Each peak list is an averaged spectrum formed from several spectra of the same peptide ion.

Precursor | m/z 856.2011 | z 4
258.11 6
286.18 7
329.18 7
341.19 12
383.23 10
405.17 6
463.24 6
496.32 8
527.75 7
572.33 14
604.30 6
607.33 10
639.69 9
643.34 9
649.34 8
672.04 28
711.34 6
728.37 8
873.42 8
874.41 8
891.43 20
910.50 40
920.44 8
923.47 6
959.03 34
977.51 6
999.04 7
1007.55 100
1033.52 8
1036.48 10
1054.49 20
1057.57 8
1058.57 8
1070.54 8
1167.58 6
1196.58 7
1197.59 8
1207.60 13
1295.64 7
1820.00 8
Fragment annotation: {"internal EQ": 258.11, "internal ALT": 286.18, "y4": 463.24, "y16^3+": 607.33, "y17^3+": 639.69, "y6": 649.34, "y18^3+": 672.04, "b7-NH3": 711.34, "b7": 728.37, "b8-H2O": 873.42, "b8-NH3": 874.41, "b8": 891.43, "y16^2+": 910.50, "y17^2+": 959.03, "y18-NH3^2+": 999.04, "y18^2+": 1007.55, "b9-H2O": 1036.48, "b9": 1054.49, "b10": 1167.58, "b11": 1295.64, "y16": 1820.00}
First choice: QALTEQGYYLQLPPPPEDLLKQHLSVMGQK (90%)
Molecular formula: C155H245N39O46S; Explained intensity: 69%

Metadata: This one is from Escherichia coli. How were the ions fragmented? By HCD.